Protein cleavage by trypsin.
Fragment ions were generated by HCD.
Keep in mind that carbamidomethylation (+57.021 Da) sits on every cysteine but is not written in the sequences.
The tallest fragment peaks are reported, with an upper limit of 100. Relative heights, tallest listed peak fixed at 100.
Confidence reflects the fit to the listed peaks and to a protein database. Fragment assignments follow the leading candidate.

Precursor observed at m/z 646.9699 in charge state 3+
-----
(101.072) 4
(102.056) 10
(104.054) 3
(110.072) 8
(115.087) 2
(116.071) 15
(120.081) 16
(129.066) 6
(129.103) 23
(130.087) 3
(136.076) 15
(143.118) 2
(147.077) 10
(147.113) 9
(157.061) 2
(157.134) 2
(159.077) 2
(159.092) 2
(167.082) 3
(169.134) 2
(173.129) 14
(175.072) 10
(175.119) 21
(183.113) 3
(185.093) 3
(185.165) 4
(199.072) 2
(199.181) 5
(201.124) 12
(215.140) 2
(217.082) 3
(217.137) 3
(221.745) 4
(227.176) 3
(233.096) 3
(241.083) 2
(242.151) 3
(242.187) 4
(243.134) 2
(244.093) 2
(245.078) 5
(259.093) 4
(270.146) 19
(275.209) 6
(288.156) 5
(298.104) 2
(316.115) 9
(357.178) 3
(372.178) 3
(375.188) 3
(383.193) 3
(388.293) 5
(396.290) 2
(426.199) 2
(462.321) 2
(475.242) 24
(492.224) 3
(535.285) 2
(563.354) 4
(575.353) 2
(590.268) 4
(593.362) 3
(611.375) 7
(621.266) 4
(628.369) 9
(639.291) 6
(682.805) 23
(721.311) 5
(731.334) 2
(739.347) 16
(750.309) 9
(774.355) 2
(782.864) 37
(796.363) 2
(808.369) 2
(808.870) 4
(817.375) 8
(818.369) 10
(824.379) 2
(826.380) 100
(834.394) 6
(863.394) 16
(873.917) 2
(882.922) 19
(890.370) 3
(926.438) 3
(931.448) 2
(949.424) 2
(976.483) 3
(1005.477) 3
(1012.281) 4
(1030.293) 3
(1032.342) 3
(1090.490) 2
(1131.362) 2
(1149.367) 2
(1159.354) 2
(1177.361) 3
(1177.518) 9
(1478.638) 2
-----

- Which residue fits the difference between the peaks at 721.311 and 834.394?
  The residue mass of leucine or isoleucine (L/I) is 113.084, which matches the gap of 113.083.

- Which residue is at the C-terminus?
  Arginine, R.

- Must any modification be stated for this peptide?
  The answer is no.

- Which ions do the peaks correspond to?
  175.119 y1+, 475.242 y3+, 590.268 y4+, 721.311 y5+, 834.394 y6+, 949.424 y7+, 639.291 y10++, 682.805 y11++, 739.347 y12++, 782.864 y13++, 826.380 y14++, 882.922 y15++, 926.438 y16++, 175.072 b2+, 288.156 b3+, 375.188 b4+, 817.375 y6-NH3+, 774.355 y13-NH3++, 873.917 y15-H2O++, 157.061 b2-H2O+, 270.146 b3-H2O+, 357.178 b4-H2O+, 147.077 a2+, 173.129 int(SI-CO), 183.113 int(SI-H2O), 201.124 int(SI), 104.054 imm. M, 110.072 imm. H, 136.076 imm. Y

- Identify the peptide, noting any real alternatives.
  SSISSISGRDDLMDYHR
Reliability: 0.99

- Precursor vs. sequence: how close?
  The calculated m/z equals 646.9707; accordingly, the error equals -1.2 ppm.

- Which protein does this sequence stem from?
  Pleckstrin homology-like domain family B member 2 (PHLDB2, Q86SQ0), residues 414 to 430.

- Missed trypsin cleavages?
  Missed cleavage count: 1; located after R9.